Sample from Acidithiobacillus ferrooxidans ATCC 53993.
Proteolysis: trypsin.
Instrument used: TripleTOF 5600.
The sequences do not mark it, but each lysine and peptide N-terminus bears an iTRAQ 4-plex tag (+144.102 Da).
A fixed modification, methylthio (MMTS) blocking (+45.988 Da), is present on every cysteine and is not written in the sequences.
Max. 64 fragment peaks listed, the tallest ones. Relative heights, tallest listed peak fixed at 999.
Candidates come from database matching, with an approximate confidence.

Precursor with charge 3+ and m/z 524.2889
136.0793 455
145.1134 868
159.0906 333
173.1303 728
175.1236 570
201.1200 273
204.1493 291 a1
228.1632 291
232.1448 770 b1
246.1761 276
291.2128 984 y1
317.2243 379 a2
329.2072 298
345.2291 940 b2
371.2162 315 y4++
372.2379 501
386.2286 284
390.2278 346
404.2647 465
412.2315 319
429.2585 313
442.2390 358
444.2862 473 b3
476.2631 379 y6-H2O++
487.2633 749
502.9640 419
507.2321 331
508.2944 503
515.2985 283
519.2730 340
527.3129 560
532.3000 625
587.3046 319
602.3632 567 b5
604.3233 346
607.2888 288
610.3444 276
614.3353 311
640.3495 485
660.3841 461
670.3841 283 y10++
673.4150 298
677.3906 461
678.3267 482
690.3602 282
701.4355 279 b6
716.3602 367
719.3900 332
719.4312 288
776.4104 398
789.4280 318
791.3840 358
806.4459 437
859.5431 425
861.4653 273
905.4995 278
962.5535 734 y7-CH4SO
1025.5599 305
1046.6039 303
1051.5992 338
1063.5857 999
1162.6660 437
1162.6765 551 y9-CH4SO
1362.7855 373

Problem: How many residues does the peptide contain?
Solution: 11 residues long.

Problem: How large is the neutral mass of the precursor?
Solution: Taking the proton mass 1.00728 off the m/z and then multiplying by 3 gives 1569.845 Da.

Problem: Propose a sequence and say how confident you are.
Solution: SIVTGVEM(ox)FRK
Estimated probability: 0.99

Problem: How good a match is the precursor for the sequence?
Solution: Calculated m/z 524.3004 implies an error of -21.8 ppm.

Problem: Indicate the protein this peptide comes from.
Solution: Elongation factor Tu (tuf, A0A179BLI9), residues 256 to 266.